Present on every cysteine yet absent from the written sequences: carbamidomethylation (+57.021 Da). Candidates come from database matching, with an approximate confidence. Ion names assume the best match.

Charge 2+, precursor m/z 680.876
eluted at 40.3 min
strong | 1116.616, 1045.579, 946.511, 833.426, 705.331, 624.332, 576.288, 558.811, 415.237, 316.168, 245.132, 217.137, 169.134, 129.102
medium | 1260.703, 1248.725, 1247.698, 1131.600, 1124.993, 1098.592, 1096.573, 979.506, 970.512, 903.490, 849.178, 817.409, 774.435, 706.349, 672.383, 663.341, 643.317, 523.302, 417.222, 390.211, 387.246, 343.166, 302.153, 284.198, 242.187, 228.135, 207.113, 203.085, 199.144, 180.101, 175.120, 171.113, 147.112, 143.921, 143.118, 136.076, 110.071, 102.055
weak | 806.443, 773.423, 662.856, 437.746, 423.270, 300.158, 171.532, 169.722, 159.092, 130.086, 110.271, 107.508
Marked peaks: 102.055 -> immonium E | 143.118 -> internal-AV-28 | 159.092 -> immonium W | 171.113 -> internal-AV | 175.120 -> y1 | 203.085 -> internal-MA | 217.137 -> a2 | 242.187 -> internal-IK | 245.132 -> b2 | 284.198 -> internal-AVI | 302.153 -> internal-MAV | 316.168 -> b3 | 390.211 -> y4 | 415.237 -> b4 | 558.811 -> y10(2+) | 576.288 -> y5 | 624.332 -> y11(2+) | 705.331 -> y6 | 833.426 -> y7 | 946.511 -> y8 | 1045.579 -> y9 | 1116.616 -> y10
Peptide: IMAVIKEWGTGR [very strong]
Modifications: none; Molecular formula: C61H101N17O16S; Calculated monoisotopic mass: 1359.7333 Da; Protein: Sarcoplasmic/endoplasmic reticulum calcium ATPase 1 (ATP2A1, O14983); Protein positions: 545-556; Observed mass: 1359.737 Da; Order not shown by the fragments: G9-G11

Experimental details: Species of origin: Homo sapiens. Proteins were cut into peptides with trypsin. Precursors were fragmented using HCD.